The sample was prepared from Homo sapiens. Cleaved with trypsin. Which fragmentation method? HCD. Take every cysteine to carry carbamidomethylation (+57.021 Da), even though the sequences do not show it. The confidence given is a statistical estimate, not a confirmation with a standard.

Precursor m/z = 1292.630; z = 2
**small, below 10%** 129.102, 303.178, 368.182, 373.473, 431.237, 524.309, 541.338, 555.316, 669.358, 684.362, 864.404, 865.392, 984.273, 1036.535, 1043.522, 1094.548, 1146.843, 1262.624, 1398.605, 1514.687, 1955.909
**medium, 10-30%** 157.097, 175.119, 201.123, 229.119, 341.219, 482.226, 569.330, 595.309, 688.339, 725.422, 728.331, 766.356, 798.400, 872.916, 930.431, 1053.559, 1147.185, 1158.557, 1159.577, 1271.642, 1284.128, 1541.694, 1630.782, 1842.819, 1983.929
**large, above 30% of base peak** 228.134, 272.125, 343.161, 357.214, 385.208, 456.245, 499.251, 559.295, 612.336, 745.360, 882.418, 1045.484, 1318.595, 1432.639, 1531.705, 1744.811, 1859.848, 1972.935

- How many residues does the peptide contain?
  Length: 22 residues.

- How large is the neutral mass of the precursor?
  First m/z − 1.00728, then × 2: 2583.245 Da.

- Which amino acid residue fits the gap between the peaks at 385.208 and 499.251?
  It works out to 114.043, which fits asparagine (N) (residue mass 114.043).

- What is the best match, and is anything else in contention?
  [Carbamyl]-LDINLLDNVVNCLYHGEGAQQR (near certain, 99%)

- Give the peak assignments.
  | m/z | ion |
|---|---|
| 175.119 | y1 |
| 303.178 | y2 |
| 431.237 | y3 |
| 559.295 | y5 |
| 688.339 | y6 |
| 745.360 | y7 |
| 882.418 | y8 |
| 1045.484 | y9 |
| 1158.557 | y10 |
| 1318.595 | y11 |
| 1432.639 | y12 |
| 1531.705 | y13 |
| 766.356 | y13^2 |
| 1630.782 | y14 |
| 1744.811 | y15 |
| 872.916 | y15^2 |
| 1859.848 | y16 |
| 930.431 | y16^2 |
| 1972.935 | y17 |
| 1043.522 | y18^2 |
| 157.097 | b1 |
| 272.125 | b2 |
| 385.208 | b3 |
| 499.251 | b4 |
| 612.336 | b5 |
| 725.422 | b6 |
| 1053.559 | b9 |
| 728.331 | y7-17 |
| 864.404 | y8-18 |
| 865.392 | y8-17 |
| 1514.687 | y13-17 |
| 1842.819 | y16-17 |
| 1955.909 | y17-17 |
| 482.226 | b4-17 |
| 595.309 | b5-17 |
| 1036.535 | b9-17 |
| 129.102 | a1 |
| 357.214 | a3 |
| 1284.128 | prec-17^2 |
| 201.123 | int(DI-28) |
| 228.134 | int(IN) |
| 229.119 | int(DI) |
| 341.219 | int(INL) |
| 343.161 | int(DIN) |
| 456.245 | int(DINL) |

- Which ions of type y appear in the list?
  y1, y2, y3, y5, y6, y7, y8, y9, y10, y11, y12, y13, y14, y15, y16, y17 and y18.

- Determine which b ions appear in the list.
  b1, b2, b3, b4, b5, b6 and b9.

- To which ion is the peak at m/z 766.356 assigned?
  The ion observed at m/z 766.356 is y13^2. It represents the last 13 residues (VNCLYHGEGAQQR), charge 2+.

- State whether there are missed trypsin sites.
  There are none.